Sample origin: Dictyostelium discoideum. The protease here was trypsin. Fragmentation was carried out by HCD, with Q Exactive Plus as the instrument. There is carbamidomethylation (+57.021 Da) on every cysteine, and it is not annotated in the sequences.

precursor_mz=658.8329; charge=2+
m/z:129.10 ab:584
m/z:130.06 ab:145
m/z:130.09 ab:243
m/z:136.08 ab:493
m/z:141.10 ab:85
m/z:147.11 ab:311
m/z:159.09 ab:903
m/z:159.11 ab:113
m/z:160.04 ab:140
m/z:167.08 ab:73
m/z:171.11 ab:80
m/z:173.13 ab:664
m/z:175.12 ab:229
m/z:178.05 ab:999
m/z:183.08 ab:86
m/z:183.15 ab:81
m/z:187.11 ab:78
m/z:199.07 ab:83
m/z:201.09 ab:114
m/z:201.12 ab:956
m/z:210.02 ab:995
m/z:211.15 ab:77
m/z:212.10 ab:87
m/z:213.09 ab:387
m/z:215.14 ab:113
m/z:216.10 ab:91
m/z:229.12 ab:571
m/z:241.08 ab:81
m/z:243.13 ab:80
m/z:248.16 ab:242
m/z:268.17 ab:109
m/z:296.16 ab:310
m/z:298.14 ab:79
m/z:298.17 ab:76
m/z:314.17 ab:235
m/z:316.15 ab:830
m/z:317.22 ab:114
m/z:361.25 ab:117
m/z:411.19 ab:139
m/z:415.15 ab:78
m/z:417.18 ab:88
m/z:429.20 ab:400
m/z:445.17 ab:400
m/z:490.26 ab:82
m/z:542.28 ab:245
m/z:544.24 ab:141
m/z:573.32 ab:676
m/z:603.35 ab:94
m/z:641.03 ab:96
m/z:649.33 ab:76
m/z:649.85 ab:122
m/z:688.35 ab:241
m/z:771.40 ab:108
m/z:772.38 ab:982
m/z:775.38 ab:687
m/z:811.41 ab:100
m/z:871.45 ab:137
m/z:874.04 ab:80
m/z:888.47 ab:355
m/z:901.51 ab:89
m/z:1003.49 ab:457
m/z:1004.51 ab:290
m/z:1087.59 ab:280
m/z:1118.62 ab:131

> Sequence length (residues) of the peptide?
Length: 12 residues.

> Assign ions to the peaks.
y1 at 147.11; y2 at 248.16; y3 at 361.25; y5 at 573.32; y6 at 688.35; y7 at 775.38; y8 at 888.47; y9 at 1003.49; b2 at 201.09; b3 at 314.17; b4 at 429.20; b5 at 542.28; y1-H2O at 129.10; y1-NH3 at 130.09; y8-NH3 at 871.45; b2-H2O at 183.08; b3-H2O at 296.16; b4-H2O at 411.19; internal SLD-H2O at 298.14; internal SLD at 316.15; internal SDPD at 415.15

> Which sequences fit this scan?
[Acetyl]-ASLDISDPDITK
Probability correct: 0.99